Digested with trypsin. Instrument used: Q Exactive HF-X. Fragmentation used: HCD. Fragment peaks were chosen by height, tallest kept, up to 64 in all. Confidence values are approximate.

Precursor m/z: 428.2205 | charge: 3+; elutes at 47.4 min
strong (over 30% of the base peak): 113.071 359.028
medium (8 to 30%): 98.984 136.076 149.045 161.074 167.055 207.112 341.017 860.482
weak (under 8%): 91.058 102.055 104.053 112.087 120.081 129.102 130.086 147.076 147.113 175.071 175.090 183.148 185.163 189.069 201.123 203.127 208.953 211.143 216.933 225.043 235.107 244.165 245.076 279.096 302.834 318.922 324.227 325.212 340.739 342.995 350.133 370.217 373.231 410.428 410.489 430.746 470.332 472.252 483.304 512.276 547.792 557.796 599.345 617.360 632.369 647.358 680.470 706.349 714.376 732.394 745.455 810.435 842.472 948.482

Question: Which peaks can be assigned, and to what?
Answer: y1 +K = 147.11, y5 = 632.37, y6 +L = 745.46, y6 2+ = 373.23, y7 +D = 860.48, y7 2+ = 430.75, y8 2+ +Y = 512.28, y9 2+ +A = 547.79, b2 +GM = 189.07, y1-H2O = 129.10, y1-NH3 = 130.09, y7-H2O = 842.47, a2 = 161.07, internal AYD = 350.13, internal DLSR = 472.25, imm E = 102.06, imm M = 104.05, imm R-NH3 = 112.09, imm Y = 136.08

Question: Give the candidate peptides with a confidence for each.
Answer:
* GMAYDLSRIEK (0.99)